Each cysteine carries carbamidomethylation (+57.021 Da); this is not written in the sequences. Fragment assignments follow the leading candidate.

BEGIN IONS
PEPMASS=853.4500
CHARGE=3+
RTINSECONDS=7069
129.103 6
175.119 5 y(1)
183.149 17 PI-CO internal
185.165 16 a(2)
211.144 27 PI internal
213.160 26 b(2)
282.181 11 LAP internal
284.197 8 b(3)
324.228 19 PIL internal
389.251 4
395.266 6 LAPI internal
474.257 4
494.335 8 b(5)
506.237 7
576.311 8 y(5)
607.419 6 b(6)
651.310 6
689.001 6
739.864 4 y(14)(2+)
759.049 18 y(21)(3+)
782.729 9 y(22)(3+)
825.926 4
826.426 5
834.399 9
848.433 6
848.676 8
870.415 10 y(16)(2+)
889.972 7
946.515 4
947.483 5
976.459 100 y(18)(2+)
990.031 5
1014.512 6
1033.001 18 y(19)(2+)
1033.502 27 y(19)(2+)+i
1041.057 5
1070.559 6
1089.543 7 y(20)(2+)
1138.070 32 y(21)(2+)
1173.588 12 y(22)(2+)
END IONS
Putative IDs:
1. VLAPILPDNFSTPTGSRTDSQSVR, probability 0.90
Chemical formula: C110H180N32O38
Calculated mass: 2557.3136 Da
Precursor error: +5.7 ppm
Share of listed intensity explained: 80%
Backbone bonds with an ion: 9 of 23
Protein: Inner centromere protein (INCENP, Q9NQS7)
Organism: Homo sapiens
Stretches of unproven order: V1-L2, P7-D8, N9-F10, S11-D19, S20-V23

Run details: Derived from Homo sapiens. Recorded for this sample: strain: K562; material: nuclear fraction; extract: total protein; method: nanoLC-MS/MS Q Exactive Plus, data-dependent. Proteolysis: trypsin. The method of fragmentation was HCD.